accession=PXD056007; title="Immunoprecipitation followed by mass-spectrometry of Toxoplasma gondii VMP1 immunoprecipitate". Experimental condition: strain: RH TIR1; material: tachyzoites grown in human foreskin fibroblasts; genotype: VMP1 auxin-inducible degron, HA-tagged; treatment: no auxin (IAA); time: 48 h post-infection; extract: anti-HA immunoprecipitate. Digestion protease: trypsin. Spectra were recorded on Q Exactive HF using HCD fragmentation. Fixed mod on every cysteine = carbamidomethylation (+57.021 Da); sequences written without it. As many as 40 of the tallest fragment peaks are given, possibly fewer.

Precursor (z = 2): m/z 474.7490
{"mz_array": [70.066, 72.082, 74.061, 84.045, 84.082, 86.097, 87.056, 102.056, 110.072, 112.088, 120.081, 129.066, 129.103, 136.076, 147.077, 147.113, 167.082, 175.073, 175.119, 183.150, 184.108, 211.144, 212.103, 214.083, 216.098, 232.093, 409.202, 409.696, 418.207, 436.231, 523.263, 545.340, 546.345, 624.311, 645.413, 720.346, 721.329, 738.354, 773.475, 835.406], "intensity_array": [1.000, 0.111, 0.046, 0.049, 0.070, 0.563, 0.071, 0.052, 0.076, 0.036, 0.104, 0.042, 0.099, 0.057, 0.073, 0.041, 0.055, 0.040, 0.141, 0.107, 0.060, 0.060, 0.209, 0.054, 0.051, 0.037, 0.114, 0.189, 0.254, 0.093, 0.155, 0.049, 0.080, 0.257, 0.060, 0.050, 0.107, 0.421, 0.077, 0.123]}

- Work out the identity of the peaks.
  175.119 = y1, 436.231 = y3, 523.263 = y4, 624.311 = y5, 738.354 = y6, 835.406 = y7, 418.207 = y7 2+, 211.144 = b2, 720.346 = y6-H2O, 721.329 = y6-NH3, 409.696 = y7-NH3 2+, 183.150 = a2, 184.108 = internal PN-CO, 212.103 = internal PN, 216.098 = internal NT, 70.066 = P immonium, 74.061 = T immonium, 86.097 = L/I immonium, 87.056 = N immonium, 112.088 = R-NH3 immonium, 120.081 = F immonium

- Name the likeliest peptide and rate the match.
  LPNTSFNR, 99%

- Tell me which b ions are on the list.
  b2.